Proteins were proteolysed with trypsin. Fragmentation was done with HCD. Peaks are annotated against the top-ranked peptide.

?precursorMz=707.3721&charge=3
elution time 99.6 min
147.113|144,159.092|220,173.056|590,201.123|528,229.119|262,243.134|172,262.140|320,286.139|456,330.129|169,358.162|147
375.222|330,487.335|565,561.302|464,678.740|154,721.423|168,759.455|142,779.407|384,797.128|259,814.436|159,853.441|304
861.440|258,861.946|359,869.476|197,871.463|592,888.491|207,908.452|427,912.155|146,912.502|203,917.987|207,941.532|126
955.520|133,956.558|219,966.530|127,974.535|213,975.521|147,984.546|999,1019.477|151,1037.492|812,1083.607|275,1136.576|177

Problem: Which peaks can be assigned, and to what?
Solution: 984.546 [b9], 1037.492 [y8], 871.463 [b8], 173.056 [b1], 201.123 [internal-VE-CO], 561.302 [y4], 286.139 [b2], 908.452 [y7], 779.407 [y6], 861.946 [y15²⁺ isotope], 375.222 [y3], 262.140 [y2], 1083.607 [b10], 229.119 [internal-VE], 861.440 [y15²⁺], 159.092 [imm. W], 956.558 [a9], 974.535 [y17²⁺], 917.987 [y16²⁺], 330.129 [internal-EEA], 1019.477 [y8-H2O], 358.162 [internal-VEE], 147.113 [y1], 966.530 [b9-H2O]

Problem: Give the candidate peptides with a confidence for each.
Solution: (+43.01)-ELLGRTGTLVEEAFWIDK, probability 99%

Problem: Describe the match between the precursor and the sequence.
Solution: Error -0.2 ppm vs. calculated m/z 707.3723.